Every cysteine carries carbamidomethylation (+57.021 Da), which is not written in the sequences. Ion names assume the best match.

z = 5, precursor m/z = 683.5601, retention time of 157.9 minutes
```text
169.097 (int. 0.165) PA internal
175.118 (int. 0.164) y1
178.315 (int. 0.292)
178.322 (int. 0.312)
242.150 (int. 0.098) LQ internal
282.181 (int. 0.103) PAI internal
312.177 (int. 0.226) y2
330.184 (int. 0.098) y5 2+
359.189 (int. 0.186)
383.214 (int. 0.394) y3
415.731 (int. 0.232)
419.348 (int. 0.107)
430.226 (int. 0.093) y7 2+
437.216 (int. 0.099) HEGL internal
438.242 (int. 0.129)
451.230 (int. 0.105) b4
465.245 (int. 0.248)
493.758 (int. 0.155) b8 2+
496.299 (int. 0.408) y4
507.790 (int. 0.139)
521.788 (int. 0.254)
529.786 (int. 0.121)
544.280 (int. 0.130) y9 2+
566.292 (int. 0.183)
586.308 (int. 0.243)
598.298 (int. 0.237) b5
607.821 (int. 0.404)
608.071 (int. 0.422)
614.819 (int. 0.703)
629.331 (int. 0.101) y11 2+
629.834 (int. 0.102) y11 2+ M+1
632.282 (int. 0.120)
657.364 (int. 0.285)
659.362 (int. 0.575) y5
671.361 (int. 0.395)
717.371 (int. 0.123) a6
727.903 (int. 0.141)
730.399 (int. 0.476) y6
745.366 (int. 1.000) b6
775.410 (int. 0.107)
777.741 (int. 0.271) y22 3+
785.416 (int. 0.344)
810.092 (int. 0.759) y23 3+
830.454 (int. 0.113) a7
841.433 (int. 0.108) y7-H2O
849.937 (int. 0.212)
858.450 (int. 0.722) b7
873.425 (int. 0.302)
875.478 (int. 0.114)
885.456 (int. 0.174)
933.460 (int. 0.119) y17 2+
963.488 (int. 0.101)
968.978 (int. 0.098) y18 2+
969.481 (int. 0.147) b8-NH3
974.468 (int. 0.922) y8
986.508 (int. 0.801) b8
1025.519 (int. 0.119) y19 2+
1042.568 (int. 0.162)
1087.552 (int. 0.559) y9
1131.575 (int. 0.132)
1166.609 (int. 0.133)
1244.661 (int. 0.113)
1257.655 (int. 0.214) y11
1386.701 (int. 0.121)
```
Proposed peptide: IAEHFFLQPPAILAGHEGLDGLLDEAYLAHR
Reliability: 99%
Modified residues: none
Monoisotopic mass: 3412.7568 Da
Precursor error: +2.1 ppm
Intensity explained: 59%
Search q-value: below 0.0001
Residues the ladder does not order: I1-H4, P10-I12, G15-D20, G21-L22

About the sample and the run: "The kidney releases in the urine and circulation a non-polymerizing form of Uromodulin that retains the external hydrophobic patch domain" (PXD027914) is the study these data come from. Immunoprecipitation with anti-THP+EHP antibody; urea denaturation, TCEP reduction, chloroacetamide alkylation, PNGase F deglycosylation, trypsin/LysC or chymotrypsin digestion, C18 cleanup; Orbitrap Fusion Lumos (CID or EThcD) or Exploris 480 with FAIMS. The sample: organism: Homo sapiens; method: Orbitrap Fusion Lumos, trypsin digest, EThcD. The protease used was trypsin. Acquired with HCD fragmentation.